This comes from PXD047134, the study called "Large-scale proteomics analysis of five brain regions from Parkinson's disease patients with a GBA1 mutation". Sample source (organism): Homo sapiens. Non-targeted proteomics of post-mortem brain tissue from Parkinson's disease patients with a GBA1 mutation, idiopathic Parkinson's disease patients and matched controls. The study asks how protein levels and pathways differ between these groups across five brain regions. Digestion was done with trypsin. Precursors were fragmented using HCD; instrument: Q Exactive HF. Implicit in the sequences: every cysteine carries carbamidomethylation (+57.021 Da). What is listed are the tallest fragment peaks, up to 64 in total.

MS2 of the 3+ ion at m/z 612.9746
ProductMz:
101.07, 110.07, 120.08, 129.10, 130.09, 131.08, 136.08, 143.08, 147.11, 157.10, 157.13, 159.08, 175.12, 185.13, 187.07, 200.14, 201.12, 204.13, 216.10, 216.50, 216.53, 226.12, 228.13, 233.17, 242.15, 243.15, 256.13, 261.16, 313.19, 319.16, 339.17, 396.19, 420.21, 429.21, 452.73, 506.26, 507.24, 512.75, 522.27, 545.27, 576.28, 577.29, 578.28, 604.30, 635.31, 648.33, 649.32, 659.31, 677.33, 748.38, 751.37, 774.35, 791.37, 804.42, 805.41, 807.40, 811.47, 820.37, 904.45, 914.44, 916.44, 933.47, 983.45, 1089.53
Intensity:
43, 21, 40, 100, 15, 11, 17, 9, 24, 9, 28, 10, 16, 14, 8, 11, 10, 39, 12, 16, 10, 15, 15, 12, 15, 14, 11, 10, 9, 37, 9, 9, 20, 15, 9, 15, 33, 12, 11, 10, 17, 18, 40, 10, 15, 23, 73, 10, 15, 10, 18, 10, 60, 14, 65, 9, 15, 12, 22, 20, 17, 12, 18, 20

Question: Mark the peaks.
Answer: 101.07 = immonium Q, 120.08 = immonium F, 129.10 = y1-H2O, 130.09 = y1-NH3, 131.08 = internal AS-CO, 143.08 = internal AA, 147.11 = y1, 157.10 = internal GV, 159.08 = internal AS, 187.07 = internal GE, 200.14 = internal NL-CO, 204.13 = y2, 216.10 = internal TN, 226.12 = b2-NH3, 228.13 = internal NL, 242.15 = internal LQ, 243.15 = b2, 319.16 = y3, 339.17 = b6^2, 396.19 = b7^2, 420.21 = y4, 429.21 = b4, 452.73 = b8^2, 507.24 = y5, 545.27 = b10^2, 576.28 = b5, 578.28 = y6, 649.32 = y7, 659.31 = b6-H2O, 677.33 = b6, 748.38 = y8, 751.37 = b15-NH3^2, 774.35 = b7-NH3, 791.37 = b7, 805.41 = y9, 904.45 = b8, 916.44 = y10-NH3, 933.47 = y10, 1089.53 = b10

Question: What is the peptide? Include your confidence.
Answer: NKGEFTNLQGVAASTN(+0.98)GK, probability 99%

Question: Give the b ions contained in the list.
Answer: b2, b4, b5, b6, b7, b8 and b10.

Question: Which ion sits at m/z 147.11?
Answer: It is y1 at m/z 147.11: the last residue (K), charge 1+.